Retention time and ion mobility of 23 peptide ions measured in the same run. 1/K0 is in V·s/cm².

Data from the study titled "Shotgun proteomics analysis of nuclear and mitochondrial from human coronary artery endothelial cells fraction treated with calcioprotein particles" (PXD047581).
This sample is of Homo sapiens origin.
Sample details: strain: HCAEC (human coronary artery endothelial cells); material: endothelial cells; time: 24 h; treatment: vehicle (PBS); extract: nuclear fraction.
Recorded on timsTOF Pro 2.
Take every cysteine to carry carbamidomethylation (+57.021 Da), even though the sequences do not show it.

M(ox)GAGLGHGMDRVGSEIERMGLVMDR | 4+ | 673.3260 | 36.8 min | 0.878
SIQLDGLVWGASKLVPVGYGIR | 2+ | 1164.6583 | 50.8 min | 1.391
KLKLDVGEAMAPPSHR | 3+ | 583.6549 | 18.2 min | 0.879
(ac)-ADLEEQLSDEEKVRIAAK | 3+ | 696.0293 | 34.0 min | 0.934
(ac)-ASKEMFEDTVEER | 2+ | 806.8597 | 26.0 min | 1.061
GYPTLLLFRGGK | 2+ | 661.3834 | 35.4 min | 0.983
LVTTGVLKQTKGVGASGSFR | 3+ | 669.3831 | 20.8 min | 0.894
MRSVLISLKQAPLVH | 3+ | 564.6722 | 30.8 min | 0.893
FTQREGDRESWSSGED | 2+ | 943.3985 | 11.4 min | 1.102
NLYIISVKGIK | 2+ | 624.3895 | 30.5 min | 0.945
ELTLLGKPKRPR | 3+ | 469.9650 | 12.0 min | 0.832
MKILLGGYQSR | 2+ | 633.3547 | 22.1 min | 0.953
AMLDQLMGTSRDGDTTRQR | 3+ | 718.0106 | 23.7 min | 0.942
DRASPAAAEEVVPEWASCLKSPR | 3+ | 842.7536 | 35.1 min | 1.048
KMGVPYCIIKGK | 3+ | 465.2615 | 18.5 min | 0.808
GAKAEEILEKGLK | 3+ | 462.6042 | 17.3 min | 0.774
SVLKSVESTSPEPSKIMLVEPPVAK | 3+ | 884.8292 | 35.0 min | 1.041
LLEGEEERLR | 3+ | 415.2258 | 15.5 min | 0.743
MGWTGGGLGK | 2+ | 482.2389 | 20.1 min | 0.806
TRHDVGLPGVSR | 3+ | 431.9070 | 11.9 min | 0.768
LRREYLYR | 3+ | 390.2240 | 9.2 min | 0.742
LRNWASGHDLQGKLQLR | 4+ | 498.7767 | 21.0 min | 0.816
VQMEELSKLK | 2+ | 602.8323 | 18.9 min | 0.953